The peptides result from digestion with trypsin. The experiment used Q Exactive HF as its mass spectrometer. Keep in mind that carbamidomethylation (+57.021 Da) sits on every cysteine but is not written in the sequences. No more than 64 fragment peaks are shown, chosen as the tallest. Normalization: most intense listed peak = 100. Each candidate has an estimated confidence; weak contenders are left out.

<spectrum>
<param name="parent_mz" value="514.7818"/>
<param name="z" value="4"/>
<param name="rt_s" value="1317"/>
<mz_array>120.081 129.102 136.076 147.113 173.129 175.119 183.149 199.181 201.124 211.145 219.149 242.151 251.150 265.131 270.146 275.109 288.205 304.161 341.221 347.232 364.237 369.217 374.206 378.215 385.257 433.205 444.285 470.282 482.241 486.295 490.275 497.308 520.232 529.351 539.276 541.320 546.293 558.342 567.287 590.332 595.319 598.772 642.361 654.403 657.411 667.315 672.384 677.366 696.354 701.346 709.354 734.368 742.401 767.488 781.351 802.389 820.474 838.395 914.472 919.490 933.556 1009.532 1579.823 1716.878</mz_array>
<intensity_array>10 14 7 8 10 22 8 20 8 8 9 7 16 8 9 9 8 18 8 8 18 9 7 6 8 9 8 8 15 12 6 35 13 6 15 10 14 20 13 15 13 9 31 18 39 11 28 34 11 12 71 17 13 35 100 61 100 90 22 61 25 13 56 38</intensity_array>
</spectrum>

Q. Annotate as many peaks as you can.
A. 175.119 -> y1 +R, 304.161 -> y2 +E, 433.205 -> y3 +E, 546.293 -> y4 +L, 709.354 -> y5 +Y, 838.395 -> y6 +E, 1579.823 -> y12, 1716.878 -> y13 +H, 265.131 -> y4-NH3++, 199.181 -> a2, 364.237 -> internal-ILH, 136.076 -> Imm-Y

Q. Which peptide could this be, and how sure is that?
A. IILHLKEDQKEYLEER 99%

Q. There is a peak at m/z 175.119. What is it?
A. The peak at m/z 175.119 is y1: the last residue (R), charge 1+.

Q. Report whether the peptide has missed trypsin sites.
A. The sequence shows 2: after K6 and K10.

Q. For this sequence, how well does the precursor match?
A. m/z (calc) = 514.7823; error = -1.0 ppm.